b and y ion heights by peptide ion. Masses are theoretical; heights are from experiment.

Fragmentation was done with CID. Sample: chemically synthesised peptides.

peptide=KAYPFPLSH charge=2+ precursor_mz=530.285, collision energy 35
	pic 156.077 / 9.6 y1
	pic 200.139 / 7.1 b2
	pic 227.126 / 0.4 y4++
	pic 243.109 / 14.1 y2
	pic 304.166 / 0.1 b5++
	pic 349.187 / 5.0 y6++
	pic 352.692 / 1.2 b6++
	pic 356.193 / 3.9 y3
	pic 363.203 / 27.2 b3
	pic 409.234 / 0.2 b7++
	pic 430.719 / 19.4 y7++
	pic 453.246 / 41.5 y4
	pic 460.255 / 2.3 b4
	pic 466.237 / 0.9 y8++
	pic 600.314 / 8.2 y5
	pic 607.324 / 22.7 b5
	pic 697.367 / 100.0 y6
	pic 704.377 / 1.5 b6
	pic 817.461 / 26.6 b7
	pic 860.430 / 37.9 y7
	pic 904.493 / 35.8 b8
	pic 931.467 / 39.3 y8

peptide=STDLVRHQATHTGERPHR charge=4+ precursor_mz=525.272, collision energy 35
	pic 175.119 / 2.2 y1
	pic 189.087 / 1.9 b2
	pic 189.115 / 1.9 y4+++
	pic 205.119 / 0.2 y3++
	pic 232.130 / 0.1 y5+++
	pic 251.137 / 0.6 y6+++
	pic 270.480 / 0.3 b7+++
	pic 283.169 / 0.9 y4++
	pic 304.114 / 2.7 b3
	pic 312.178 / 0.7 y2
	pic 313.167 / 0.2 b8+++
	pic 336.687 / 0.5 b6++
	pic 347.691 / 0.3 y5++
	pic 364.188 / 1.3 y9+++
	pic 370.528 / 0.8 b10+++
	pic 376.202 / 1.5 y6++
	pic 405.217 / 2.0 b7++
	pic 409.231 / 0.9 y3
	pic 416.214 / 0.7 b11+++
	pic 417.198 / 1.5 b4
	pic 426.725 / 1.5 y7++
	pic 449.897 / 5.7 b12+++
	pic 468.904 / 1.6 b13+++
	pic 469.246 / 6.2 b8++
	pic 476.240 / 4.0 y12+++
	pic 495.255 / 6.0 y8++
	pic 504.765 / 12.0 b9++
	pic 511.918 / 9.6 b14+++
	pic 516.266 / 36.8 b5
	pic 528.273 / 0.1 y13+++
	pic 545.779 / 6.9 y9++
	pic 555.289 / 3.0 b10++
	pic 561.296 / 22.7 y14+++
	pic 563.952 / 1.2 b15+++
	pic 565.332 / 2.0 y4
	pic 581.297 / 8.8 y10++
	pic 596.303 / 1.1 b16+++
	pic 598.991 / 20.8 y15+++
	pic 637.333 / 100.0 y16+++
	pic 641.989 / 10.3 b17+++
	pic 645.327 / 4.1 y11++
	pic 671.016 / 6.8 y17+++
	pic 672.367 / 3.2 b6
	pic 674.342 / 4.8 b12++
	pic 694.374 / 1.0 y5
	pic 702.853 / 0.8 b13++
	pic 713.856 / 4.2 y12++
	pic 751.396 / 1.0 y6
	pic 767.374 / 0.8 b14++
	pic 809.426 / 2.8 b7
	pic 841.441 / 0.2 y14++
	pic 845.424 / 0.4 b15++
	pic 852.443 / 0.1 y7
	pic 897.983 / 0.1 y15++
	pic 937.485 / 0.2 b8
	pic 955.496 / 0.1 y16++
	pic 962.480 / 0.1 b17++
	pic 1008.522 / 0.1 b9
	pic 1109.570 / 0.4 b10
	pic 1347.676 / 0.1 b12

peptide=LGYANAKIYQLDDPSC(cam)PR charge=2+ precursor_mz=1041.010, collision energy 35
	pic 334.176 / 0.3 b3
	pic 405.213 / 0.5 b4
	pic 432.202 / 1.4 y3
	pic 519.234 / 1.5 y4
	pic 519.256 / 1.5 b5
	pic 544.245 / 0.2 y9++
	pic 590.293 / 2.6 b6
	pic 616.287 / 100.0 y5
	pic 618.343 / 0.7 b11++
	pic 682.319 / 0.1 y11++
	pic 718.388 / 4.9 b7
	pic 731.314 / 18.5 y6
	pic 733.370 / 0.1 b13++
	pic 746.367 / 0.9 y12++
	pic 781.885 / 1.2 y13++
	pic 781.896 / 1.2 b14++
	pic 825.412 / 0.1 b15++
	pic 831.472 / 16.1 b8
	pic 838.907 / 2.5 y14++
	pic 846.341 / 7.8 y7
	pic 874.425 / 2.9 y15++
	pic 905.427 / 0.1 b16++
	pic 953.954 / 0.1 b17++
	pic 955.957 / 2.6 y16++
	pic 959.425 / 9.8 y8
	pic 984.468 / 1.6 y17++
	pic 994.536 / 7.4 b9
	pic 1087.484 / 8.4 y9
	pic 1122.594 / 5.3 b10
	pic 1235.678 / 5.9 b11
	pic 1250.547 / 38.3 y10
	pic 1350.705 / 23.0 b12
	pic 1363.631 / 24.1 y11
	pic 1465.732 / 61.6 b13
	pic 1491.726 / 10.5 y12
	pic 1562.763 / 4.1 y13
	pic 1562.785 / 4.1 b14
	pic 1649.817 / 0.6 b15
	pic 1676.806 / 1.4 y14
	pic 1747.843 / 0.3 y15
	pic 1809.848 / 2.4 b16
	pic 1906.900 / 0.2 b17

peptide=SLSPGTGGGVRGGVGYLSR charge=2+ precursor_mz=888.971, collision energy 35
	pic 262.151 / 1.8 y2
	pic 288.155 / 4.2 b3
	pic 375.235 / 7.3 y3
	pic 385.208 / 1.9 b4
	pic 442.230 / 4.2 b5
	pic 482.770 / 3.0 y9++
	pic 485.259 / 3.3 b11++
	pic 532.304 / 3.7 y10++
	pic 538.298 / 10.0 y4
	pic 542.281 / 1.1 b13++
	pic 543.277 / 2.6 b6
	pic 589.325 / 7.2 y12++
	pic 591.815 / 3.7 b14++
	pic 595.320 / 20.0 y5
	pic 600.299 / 8.0 b7
	pic 617.836 / 15.5 y13++
	pic 620.326 / 1.9 b15++
	pic 657.320 / 3.5 b8
	pic 668.360 / 10.8 y14++
	pic 694.388 / 9.6 y6
	pic 696.871 / 8.6 y15++
	pic 701.857 / 5.7 b16++
	pic 714.342 / 8.0 b9
	pic 745.397 / 100.0 y16++
	pic 751.410 / 19.3 y7
	pic 758.399 / 10.5 b17++
	pic 788.913 / 48.4 y17++
	pic 801.915 / 10.3 b18++
	pic 808.431 / 83.4 y8
	pic 813.410 / 10.4 b10
	pic 845.455 / 9.4 y18++
	pic 964.532 / 3.5 y9
	pic 969.511 / 30.2 b11
	pic 1026.533 / 3.5 b12
	pic 1063.601 / 1.3 y10
	pic 1083.554 / 5.3 b13
	pic 1120.622 / 0.6 y11
	pic 1177.644 / 0.3 y12
	pic 1182.623 / 9.7 b14
	pic 1234.665 / 2.8 y13
	pic 1239.644 / 18.3 b15
	pic 1335.713 / 1.0 y14
	pic 1402.707 / 10.7 b16
	pic 1489.787 / 4.0 y16
	pic 1515.791 / 11.0 b17
	pic 1576.819 / 0.7 y17
	pic 1602.823 / 24.4 b18